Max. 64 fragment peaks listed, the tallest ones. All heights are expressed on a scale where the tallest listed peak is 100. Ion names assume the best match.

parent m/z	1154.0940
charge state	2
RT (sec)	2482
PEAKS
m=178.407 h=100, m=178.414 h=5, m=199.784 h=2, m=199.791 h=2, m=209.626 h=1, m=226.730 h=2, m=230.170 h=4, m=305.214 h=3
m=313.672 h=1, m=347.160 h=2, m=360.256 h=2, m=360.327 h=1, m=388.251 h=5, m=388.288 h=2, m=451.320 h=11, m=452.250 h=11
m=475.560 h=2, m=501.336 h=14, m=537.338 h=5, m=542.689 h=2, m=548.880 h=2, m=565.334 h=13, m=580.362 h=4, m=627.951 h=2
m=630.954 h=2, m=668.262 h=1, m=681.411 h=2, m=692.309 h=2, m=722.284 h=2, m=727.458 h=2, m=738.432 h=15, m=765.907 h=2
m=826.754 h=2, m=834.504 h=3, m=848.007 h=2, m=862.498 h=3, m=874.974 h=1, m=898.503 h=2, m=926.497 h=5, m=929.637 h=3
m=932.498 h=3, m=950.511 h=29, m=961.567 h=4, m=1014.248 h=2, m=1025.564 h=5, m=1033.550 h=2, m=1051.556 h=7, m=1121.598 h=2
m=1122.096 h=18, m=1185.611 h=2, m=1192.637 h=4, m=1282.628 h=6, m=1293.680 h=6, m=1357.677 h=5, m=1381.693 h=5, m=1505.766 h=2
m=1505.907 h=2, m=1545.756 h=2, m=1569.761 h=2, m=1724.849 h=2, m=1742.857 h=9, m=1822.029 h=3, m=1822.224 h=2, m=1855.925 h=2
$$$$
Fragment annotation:
ion	m/z
y1	451.320
y2	580.362
y3	681.411
y4	738.432
y6	950.511
y7	1051.556
y9	1282.628
y10	1381.693
y13	1742.857
b1	452.250
b2	565.334
b5	926.497
b6	1025.564
b9	1357.677
b11	1569.761
y6-H2O	932.498
y7-H2O	1033.550
y13-H2O	1724.849
b2-CH4SO	501.336
b5-CH4SO	862.498
b6-CH4SO	961.567
b7-CH4SO	1121.598
b8-CH4SO	1192.637
b9-CH4SO	1293.680
b11-CH4SO	1505.766
a2	537.338
a5	898.503
parent-CH4SO++	1122.096
int(PTYVC(cam)A)	692.309
cleaved tag	305.214
Top hit: (tmtpro)-M(ox)LPTYVC(cam)ATPDGTEK(tmtpro), probability 99%
Formula: C88[13C]14H165N19[15N]4O32S2; Calculated monoisotopic mass: 2306.1784 Da; Mass error: -2.1 ppm; Backbone bonds with an ion: 10 of 14; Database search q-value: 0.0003; Organism: Homo sapiens; Stretches of unproven order: P3-Y5, C7-A8, P10-D11

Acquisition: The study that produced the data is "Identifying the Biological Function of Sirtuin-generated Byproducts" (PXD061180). The sample material stems from Homo sapiens. The sample: strain: HCT116; material: cell lysate; extract: soluble fraction after 48-58 °C heat gradient; multiplexed treatments: water control, O-acetyl-ADP-ribose, ADP-ribose, nicotinamide, NAD, AMP (1 mM each). Peptides were generated by digestion with trypsin. Spectra were recorded on Orbitrap Fusion Lumos using HCD fragmentation.